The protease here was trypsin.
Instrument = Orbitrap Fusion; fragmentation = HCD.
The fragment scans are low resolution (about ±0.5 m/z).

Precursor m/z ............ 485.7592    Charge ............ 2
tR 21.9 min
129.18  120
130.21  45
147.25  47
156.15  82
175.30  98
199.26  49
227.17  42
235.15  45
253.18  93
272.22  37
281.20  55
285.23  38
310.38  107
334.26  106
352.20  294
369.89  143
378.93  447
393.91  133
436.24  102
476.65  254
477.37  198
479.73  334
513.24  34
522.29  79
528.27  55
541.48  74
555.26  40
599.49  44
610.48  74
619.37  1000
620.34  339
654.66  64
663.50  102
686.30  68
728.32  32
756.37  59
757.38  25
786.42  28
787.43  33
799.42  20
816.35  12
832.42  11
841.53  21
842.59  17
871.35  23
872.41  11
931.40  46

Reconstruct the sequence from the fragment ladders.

Neutral mass 969.504 Da (precursor m/z 485.7592, 2+).

From the C-terminus, the y series, with water plus one proton (19.018) as its origin:
y1 175.30: +156.28 = R
y? 522.29: +346.99 = an unassigned stretch
y? 619.37: +97.08 = P
y? 756.37: +137.00 = H
y? 871.35: +114.98 = D
Taking the last y ion from MH+ leaves 99.16 = V

Combined: VDHP{346.99}R. These steps give only the mass of each gap.

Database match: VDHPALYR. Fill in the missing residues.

Gap 346.99 -> ALY (347.185)
Calculated mass 969.503 Da; observed 969.504 Da.

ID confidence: confident
Annotated peaks:
- 175.30: y1
- 310.38: y5²⁺
- 334.26: b3-H2O
- 352.20: b3
- 378.93: y6²⁺
- 436.24: y7²⁺
- 476.65: prec-H2O²⁺
- 522.29: y4
- 619.37: y5
- 620.34: y5 iso1
- 756.37: y6
- 757.38: y6 iso1
- 871.35: y7
- 872.41: y7 iso1